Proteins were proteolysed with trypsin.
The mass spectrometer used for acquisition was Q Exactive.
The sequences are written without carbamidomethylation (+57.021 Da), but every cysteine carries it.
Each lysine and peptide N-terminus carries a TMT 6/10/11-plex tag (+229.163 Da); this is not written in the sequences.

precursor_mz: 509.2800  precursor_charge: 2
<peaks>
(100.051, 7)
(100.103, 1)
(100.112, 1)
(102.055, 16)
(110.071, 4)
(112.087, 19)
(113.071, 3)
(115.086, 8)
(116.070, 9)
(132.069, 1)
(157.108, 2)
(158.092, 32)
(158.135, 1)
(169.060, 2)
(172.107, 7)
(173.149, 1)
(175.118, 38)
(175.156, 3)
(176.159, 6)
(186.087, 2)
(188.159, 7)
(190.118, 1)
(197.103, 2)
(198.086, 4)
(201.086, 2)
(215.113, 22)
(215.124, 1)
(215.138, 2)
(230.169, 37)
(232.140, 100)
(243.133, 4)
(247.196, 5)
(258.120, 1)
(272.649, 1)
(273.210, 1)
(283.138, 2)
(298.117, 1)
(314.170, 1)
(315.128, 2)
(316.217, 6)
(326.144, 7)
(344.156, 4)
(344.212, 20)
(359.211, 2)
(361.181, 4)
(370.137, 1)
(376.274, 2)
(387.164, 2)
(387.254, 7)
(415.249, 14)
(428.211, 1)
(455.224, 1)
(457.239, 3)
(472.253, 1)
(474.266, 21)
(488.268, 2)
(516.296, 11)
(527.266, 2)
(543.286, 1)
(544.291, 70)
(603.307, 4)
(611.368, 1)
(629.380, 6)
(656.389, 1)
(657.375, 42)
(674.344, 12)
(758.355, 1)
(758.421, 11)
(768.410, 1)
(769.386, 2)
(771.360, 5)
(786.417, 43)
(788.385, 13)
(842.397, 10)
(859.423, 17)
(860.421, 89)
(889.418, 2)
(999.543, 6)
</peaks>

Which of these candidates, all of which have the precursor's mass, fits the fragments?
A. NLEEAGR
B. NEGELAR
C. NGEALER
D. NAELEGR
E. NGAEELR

D fits best. The b and y ions that match come to 5 for A, 3 for B, 3 for C, 11 for D and 3 for E.

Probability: 99%
Peak identities:
175.118: y1
232.140: y2
361.181: y3
474.266: y4
603.307: y5
674.344: y6
344.212: b1
415.249: b2
544.291: b3
657.375: b4
786.417: b5
157.108: y1-H2O
158.092: y1-NH3
215.113: y2-NH3
344.156: y3-NH3
457.239: y4-NH3
527.266: b3-NH3
768.410: b5-H2O
769.386: b5-NH3
316.217: a1
387.254: a2
516.296: a3
629.380: a4
758.421: a5
201.086: int(AE)
215.138: int(EL-CO)
243.133: int(EL)
314.170: int(AEL)
102.055: imm(E)
112.087: imm(R-NH3)
230.169: intact tag